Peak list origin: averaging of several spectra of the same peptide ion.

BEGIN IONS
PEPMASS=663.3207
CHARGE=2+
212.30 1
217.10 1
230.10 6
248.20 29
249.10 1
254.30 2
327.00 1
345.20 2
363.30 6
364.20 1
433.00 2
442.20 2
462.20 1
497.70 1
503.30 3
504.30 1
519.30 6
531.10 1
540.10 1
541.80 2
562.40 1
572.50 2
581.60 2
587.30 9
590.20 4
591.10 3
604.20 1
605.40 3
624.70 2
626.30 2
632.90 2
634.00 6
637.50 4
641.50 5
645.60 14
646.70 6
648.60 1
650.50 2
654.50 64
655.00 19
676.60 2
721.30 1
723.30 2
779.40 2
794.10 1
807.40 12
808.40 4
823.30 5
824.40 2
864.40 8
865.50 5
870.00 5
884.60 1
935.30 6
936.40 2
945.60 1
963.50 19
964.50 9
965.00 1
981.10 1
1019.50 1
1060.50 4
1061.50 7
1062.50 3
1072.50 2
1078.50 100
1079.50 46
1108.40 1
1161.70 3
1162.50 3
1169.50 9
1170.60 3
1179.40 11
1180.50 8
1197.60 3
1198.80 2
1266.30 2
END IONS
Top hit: RPCFTAMGVDTK
Match confidence: 99%
Monoisotopic mass: 1324.6268 Da | Share of listed intensity explained: 72% | Bond coverage: 8 of 11 | Source protein: Albumin (ALB, P19121) | Taxon: Gallus gallus
Peak annotations:
230.10 → y2-H2O
248.20 → y2
345.20 → y3-H2O
363.30 → y3
364.20 → y3 M+1
519.30 → y5
587.30 → b5-H2O
605.40 → b5
654.50 → precursor-H2O^2
779.40 → a7
807.40 → b7
808.40 → b7 M+1
864.40 → b8
865.50 → b8 M+1
963.50 → b9
964.50 → b9 M+1
1060.50 → b10-H2O
1061.50 → b10-NH3
1062.50 → b10-NH3 M+1
1072.50 → y10
1078.50 → b10
1079.50 → b10 M+1
1169.50 → y11
1170.60 → y11 M+1
1179.40 → b11
1180.50 → b11 M+1

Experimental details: The origin of the sample is Gallus gallus. Fragmentation by CID. Fragment tolerance: 0.5 m/z.